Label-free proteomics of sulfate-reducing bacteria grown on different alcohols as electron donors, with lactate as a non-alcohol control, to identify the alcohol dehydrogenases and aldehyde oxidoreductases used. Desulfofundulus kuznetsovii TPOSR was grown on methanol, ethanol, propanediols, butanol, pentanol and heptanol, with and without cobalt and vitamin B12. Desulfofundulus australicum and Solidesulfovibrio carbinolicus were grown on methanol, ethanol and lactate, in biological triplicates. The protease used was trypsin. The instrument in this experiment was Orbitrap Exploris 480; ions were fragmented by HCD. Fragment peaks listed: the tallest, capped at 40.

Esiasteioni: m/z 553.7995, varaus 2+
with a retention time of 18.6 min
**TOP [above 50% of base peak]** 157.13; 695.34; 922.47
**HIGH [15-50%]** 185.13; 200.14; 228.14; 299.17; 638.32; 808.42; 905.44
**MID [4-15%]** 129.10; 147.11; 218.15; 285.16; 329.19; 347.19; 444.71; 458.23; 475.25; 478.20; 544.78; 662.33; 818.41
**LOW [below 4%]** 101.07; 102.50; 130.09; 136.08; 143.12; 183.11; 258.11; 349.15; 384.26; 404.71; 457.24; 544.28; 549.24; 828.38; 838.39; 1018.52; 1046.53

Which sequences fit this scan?
ALNLGYQEAK (prob. 0.99)

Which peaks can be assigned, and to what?
immonium Q	101.07
y1-H2O	129.10
y1-NH3	130.09
immonium Y	136.08
y1	147.11
a2	157.13
b2	185.13
y2-H2O	200.14
y2	218.15
int. LN	228.14
int. QE	258.11
int. NLG	285.16
b3	299.17
y3-H2O	329.19
y3	347.19
int. GYQ	349.15
y7^2+	404.71
y4-H2O	457.24
y4-NH3	458.23
y4	475.25
int. GYQE	478.20
y5	638.32
y6	695.34
y7	808.42
y8-NH3	905.44
y8	922.47
y9-NH3	1018.52